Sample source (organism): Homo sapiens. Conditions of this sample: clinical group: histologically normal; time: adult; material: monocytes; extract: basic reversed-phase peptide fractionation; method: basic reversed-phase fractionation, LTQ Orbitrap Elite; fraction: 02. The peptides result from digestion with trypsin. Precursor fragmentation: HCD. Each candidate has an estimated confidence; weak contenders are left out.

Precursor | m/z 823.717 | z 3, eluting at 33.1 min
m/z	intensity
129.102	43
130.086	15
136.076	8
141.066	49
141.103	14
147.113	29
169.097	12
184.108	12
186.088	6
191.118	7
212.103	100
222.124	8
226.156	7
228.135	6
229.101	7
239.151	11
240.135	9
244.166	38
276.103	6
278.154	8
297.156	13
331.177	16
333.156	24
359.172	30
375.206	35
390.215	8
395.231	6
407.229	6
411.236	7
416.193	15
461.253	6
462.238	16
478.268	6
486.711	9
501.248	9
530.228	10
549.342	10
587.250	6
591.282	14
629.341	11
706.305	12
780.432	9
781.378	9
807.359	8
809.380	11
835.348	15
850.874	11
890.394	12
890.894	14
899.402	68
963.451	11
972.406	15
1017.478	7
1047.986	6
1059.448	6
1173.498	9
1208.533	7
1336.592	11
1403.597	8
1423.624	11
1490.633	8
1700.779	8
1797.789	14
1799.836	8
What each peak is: y1 +K = 147.11, y2 +M = 278.15, y3 +P = 375.21, y4 +S = 462.24, y5 +E = 591.28, y6 +D = 706.31, y7 +E = 835.35, y8 +H = 972.41, y8++ = 486.71, y9 +S = 1059.45, y9++ = 530.23, y10 +N = 1173.50, y10++ = 587.25, y12 +TE = 1403.60, y13 +S = 1490.63, y15++ +PL = 850.87, y16 +P = 1797.79, y16++ = 899.40, y17++ +K = 963.45, b1 +(carb)-P = 141.07, b2 +A = 212.10, b3 +F = 359.17, b4 +G = 416.19, b19++ = 1047.99, y1-H2O = 129.10, y1-NH3 = 130.09, y16-H2O++ = 890.39, y16-NH3++ = 890.89, b15-NH3++ = 809.38, a2 = 184.11, a3 = 331.18, int GQ = 186.09, int KP = 226.16, int PM = 229.10, int FGQ = 333.16, int PPLS = 395.23, int GQKP = 411.24, int FGQK = 461.25
Sequence: (carb)-PAFGQKPPLSTENSHEDESPMK
Confidence: 0.99
Modified residues: carbamylation on the N-terminus | Elemental formula: C105H161N29O38S | Explained intensity: 73% | Source protein: FYN-binding protein 1 (FYB1, O15117) | Residues: 196-217 | Organism: Homo sapiens | Neutral mass: 2468.129 Da | Residues the ladder does not order: P8-L9, T11-E12